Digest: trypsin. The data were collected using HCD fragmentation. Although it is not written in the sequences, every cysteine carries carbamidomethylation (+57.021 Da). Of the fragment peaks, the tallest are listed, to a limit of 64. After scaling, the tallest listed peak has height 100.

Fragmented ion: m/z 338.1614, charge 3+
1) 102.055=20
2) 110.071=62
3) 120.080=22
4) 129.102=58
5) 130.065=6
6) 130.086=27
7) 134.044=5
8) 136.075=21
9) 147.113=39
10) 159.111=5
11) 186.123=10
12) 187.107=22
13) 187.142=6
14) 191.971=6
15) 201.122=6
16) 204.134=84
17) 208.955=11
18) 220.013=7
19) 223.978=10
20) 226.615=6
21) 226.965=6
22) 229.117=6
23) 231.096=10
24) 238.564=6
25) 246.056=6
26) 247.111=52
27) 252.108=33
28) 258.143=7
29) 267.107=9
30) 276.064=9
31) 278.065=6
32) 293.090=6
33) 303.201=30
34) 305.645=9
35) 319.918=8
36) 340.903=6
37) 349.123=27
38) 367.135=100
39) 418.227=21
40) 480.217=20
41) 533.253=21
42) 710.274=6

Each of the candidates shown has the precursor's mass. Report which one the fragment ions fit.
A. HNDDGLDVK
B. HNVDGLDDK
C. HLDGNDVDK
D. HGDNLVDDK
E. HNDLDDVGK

E = HNDLDDVGK. For the b and y ions, the match counts are 3 for A, 2 for B, 1 for C, 1 for D and 9 for E.

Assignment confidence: very high, 99%
Annotated peaks:
b3: 367.135
y2: 204.134
imm H: 110.071
y1-H2O: 129.102
y1: 147.113
b2: 252.108
y3: 303.201
b3-H2O: 349.123
y1-NH3: 130.086
y2-NH3: 187.107
y5: 533.253
y4: 418.227
b4: 480.217
y2-H2O: 186.123
b6: 710.274
DL internal: 229.117
DL-CO internal: 201.122